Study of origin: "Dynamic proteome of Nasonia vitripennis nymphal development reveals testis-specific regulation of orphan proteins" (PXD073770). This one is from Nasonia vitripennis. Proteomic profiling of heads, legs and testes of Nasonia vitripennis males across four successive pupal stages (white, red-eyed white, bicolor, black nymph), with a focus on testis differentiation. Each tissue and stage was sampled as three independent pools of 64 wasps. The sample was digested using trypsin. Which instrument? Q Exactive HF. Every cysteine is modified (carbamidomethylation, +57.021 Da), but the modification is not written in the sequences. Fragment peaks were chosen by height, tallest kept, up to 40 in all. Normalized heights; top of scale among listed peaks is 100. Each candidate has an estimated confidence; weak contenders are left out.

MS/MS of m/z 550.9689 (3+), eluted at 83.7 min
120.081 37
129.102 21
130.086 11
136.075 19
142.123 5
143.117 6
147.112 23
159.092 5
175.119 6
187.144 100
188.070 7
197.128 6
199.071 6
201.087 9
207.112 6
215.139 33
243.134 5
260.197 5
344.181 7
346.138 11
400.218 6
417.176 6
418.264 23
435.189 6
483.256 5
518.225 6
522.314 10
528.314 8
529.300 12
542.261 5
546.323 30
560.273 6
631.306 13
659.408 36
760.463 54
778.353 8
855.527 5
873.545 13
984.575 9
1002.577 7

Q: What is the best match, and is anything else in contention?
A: TIESFAELTLQSAIK, probability 99%

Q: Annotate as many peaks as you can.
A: Imm-F = 120.08; y1-H2O = 129.10; y1-NH3 = 130.09; y1 = 147.11; a2 = 187.14; b2-H2O = 197.13; internal AE = 201.09; b2 = 215.14; internal IE = 243.13; y2 = 260.20; b3 = 344.18; internal LQSA = 400.22; y4 = 418.26; internal ESFA = 435.19; y5-H2O = 528.31; y5-NH3 = 529.30; y5 = 546.32; b5-H2O = 560.27; b6-H2O = 631.31; y6 = 659.41; y7 = 760.46; b7 = 778.35; y8-H2O = 855.53; y8 = 873.55; y9-H2O = 984.58; y9 = 1002.58

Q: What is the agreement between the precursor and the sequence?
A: Error in ppm: -1.7 (calculated m/z 550.9698).

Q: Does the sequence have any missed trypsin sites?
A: Missed sites: 0.

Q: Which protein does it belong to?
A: Enolase-phosphatase E1 (A0A7M7Q3N3), residues 248 to 262.